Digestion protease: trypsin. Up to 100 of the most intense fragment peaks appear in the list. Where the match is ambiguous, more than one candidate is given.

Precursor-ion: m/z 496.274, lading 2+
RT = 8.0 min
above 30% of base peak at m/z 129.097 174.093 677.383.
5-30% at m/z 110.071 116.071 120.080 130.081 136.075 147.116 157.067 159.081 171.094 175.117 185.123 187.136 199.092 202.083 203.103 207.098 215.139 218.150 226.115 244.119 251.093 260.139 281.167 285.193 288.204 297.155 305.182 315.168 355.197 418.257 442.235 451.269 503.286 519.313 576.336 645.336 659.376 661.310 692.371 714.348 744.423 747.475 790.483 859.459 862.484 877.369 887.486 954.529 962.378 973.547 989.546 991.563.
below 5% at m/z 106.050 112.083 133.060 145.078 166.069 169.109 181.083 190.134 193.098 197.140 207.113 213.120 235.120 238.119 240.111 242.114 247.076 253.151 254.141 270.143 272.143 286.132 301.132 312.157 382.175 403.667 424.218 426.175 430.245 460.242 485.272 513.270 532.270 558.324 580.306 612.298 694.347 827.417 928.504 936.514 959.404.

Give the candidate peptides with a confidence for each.
#1 NSITGTISAK: high

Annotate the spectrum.
202.083: b2, 218.150: y2, 297.155: b3-H2O, 305.182: y3, 315.168: b3, 430.245: y9-H2O 2+, 519.313: y5, 558.324: y6-H2O, 576.336: y6, 659.376: y7-H2O, 677.383: y7

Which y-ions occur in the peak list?
y2, y3, y5, y6 and y7.

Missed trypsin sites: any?
None present.

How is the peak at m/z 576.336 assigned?
At m/z 576.336: y6, corresponding to the last 6 residues (GTISAK), charge 1+.

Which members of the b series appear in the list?
b2 and b3.